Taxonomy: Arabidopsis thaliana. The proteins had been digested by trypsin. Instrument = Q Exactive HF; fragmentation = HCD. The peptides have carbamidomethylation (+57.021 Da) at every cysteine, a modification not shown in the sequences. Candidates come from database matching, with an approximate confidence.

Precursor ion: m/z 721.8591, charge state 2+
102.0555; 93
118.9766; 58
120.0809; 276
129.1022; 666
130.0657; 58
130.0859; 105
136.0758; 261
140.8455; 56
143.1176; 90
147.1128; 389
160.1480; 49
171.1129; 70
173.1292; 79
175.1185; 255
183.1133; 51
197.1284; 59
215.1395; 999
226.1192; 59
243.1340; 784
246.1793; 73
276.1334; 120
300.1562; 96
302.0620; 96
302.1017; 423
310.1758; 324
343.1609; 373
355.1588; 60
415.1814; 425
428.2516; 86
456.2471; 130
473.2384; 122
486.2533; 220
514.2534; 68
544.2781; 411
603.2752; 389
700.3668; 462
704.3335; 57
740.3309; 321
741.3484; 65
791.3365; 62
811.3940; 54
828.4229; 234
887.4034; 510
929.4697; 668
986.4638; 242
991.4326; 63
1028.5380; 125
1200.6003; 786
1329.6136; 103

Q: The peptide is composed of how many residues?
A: 13 residues.

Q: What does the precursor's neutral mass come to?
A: In daltons, 1441.704, from (m/z − 1.00728) × 2.

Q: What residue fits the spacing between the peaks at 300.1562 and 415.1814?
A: Gap 115.0252: aspartate (D), residue mass 115.0269.

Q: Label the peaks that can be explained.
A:
147.1128: y1
310.1758: y2
473.2384: y3
544.2781: y4
700.3668: y6
828.4229: y7
929.4697: y8
1028.5380: y9
1200.6003: y11
1329.6136: y12
243.1340: b2
300.1562: b3
415.1814: b4
514.2534: b5
129.1022: y1-H2O
130.0859: y1-NH3
811.3940: y7-NH3
215.1395: a2
486.2533: a5
143.1176: int. VA-CO
171.1129: int. VA
102.0555: immonium E
136.0758: immonium Y

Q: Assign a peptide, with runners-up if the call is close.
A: LEGDVTQGVAYYK, very strong

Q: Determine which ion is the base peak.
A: You are looking at a2 at m/z 215.1395, which corresponds to the first 2 residues (LE), charge 1+, minus CO.